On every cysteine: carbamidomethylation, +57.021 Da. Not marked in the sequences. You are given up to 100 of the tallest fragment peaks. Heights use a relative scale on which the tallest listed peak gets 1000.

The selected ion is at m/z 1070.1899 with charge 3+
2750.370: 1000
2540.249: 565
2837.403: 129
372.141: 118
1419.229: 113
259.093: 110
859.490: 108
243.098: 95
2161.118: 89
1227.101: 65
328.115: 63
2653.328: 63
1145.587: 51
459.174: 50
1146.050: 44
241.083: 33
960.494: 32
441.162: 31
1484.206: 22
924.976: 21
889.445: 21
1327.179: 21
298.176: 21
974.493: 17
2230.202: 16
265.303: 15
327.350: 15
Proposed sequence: [Acetyl]-AEESPISYEQLAAIEREFEDVETEIIR
How sure: fairly high, 90%
Modifications: acetylation on the N-terminus; Precursor error: +0.6 ppm; Bonds covered: 12 of 26; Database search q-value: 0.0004; Protein match: Nap family protein (BJF96_g1478, A0A2J8F2Q3); Stretches of unproven order: A1-E2, Q10-L11, I14-D20, V21-R27
What each peak is:
- 859.490: y7
- 889.445: y14++
- 924.976: y15++ +A
- 960.494: y16++ +A
- 2161.118: y18 +QL
- 1145.587: y19++ +E
- 1227.101: y20++ +Y
- 2540.249: y21 +S
- 2653.328: y22 +I
- 1327.179: y22++
- 2750.370: y23 +P
- 2837.403: y24 +S
- 1419.229: y24++
- 243.098: b2 +[Acetyl]-AE
- 372.141: b3 +E
- 459.174: b4 +S
- 441.162: b4-H2O
- 241.083: internal-EE-H2O
- 259.093: internal-EE
- 298.176: internal-SPI

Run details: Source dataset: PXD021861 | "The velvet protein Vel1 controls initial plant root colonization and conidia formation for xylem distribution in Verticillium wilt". The sample originates from Verticillium dahliae JR2. Sample conditions: strain: JR2; material: mycelium; medium: potato dextrose medium; time: 72 h growth; extract: GFP-Trap affinity pull-down. The peptides come from proteins digested with trypsin. Instrument of acquisition: Q Exactive HF. Peaks come from MaxQuant's processed lists, in which most multiply charged fragments are given as 1+.